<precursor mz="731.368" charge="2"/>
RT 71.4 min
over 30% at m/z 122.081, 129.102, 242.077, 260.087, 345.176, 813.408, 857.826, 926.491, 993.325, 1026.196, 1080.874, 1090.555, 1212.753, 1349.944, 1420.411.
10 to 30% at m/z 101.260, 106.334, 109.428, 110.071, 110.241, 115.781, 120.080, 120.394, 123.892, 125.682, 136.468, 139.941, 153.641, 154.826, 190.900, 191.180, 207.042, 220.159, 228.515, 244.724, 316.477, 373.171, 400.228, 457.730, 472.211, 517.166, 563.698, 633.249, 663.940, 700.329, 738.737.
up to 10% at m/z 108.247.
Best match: DSGLYILEVTSHAG
Confidence: fairly high, 90%
Not ruled out: none close
Modified residues: none
Molecular formula: C64H100N16O23
Calculated mass: 1460.7147 Da
Matched intensity: 30%
Backbone bonds with an ion: 6 of 13
Protein: CD244 molecule (CD244, A0A3Q1MLQ3)
Species: Bos taurus
Precursor neutral mass: 1460.721 Da
Order taken from the database: D1-G3, E8-V9, T10-G14
Explained peaks: 472.21 y5, 700.33 y7, 813.41 y8, 926.49 y9, 260.09 b3, 373.17 b4, 242.08 b3-H2O, 345.18 a4, 110.07 immonium H

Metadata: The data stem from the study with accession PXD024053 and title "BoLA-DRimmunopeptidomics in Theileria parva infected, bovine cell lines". Organism: Bos taurus. The samples were not digested with a protease.